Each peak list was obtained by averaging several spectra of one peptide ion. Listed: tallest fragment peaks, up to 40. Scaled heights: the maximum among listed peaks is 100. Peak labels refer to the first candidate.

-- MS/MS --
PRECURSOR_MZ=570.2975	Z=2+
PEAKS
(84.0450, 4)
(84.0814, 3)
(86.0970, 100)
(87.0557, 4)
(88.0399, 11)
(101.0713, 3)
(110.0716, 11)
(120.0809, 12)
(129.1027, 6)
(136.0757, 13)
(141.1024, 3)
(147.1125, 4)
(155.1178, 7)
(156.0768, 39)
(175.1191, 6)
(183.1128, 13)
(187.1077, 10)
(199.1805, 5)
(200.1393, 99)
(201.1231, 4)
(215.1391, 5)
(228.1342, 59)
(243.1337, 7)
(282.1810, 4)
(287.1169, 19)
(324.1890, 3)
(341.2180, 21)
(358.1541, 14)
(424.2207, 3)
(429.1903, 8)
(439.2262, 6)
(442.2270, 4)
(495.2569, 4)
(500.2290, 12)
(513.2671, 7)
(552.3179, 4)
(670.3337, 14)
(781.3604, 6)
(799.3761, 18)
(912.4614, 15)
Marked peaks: 156.0768 (y_1+ +H); 287.1169 (y_2+ +M); 358.1541 (y_3+ +A); 429.1903 (y_4+ +A); 500.2290 (y_5+ +A); 670.3337 (y_7+ +GI); 799.3761 (y_8+ +E); 912.4614 (y_9+ +I); 228.1342 (b_2+ +NL); 341.2180 (b_3+ +I); 781.3604 (y_8-H2O+); 324.1890 (b_3-NH3+); 87.0557 (a_1+); 200.1393 (a_2+); 215.1391 (internal-IE-CO); 243.1337 (internal-IE); 84.0450 (immonium E-H2O); 86.0970 (immonium L/I); 110.0716 (immonium H)
Matches: {"NLIEGIAAAMH": "confident, 99%"}
Calculated monoisotopic mass: 1138.5805 Da
Explained intensity: 78%
Bonds covered: 8 of 10
From protein: Mannitol-1-phosphate 5-dehydrogenase (mtlD, P09424)
Residues whose order the peaks leave open: N1-L2, G5-I6

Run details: The sample is from Escherichia coli. Fragmentation method: HCD.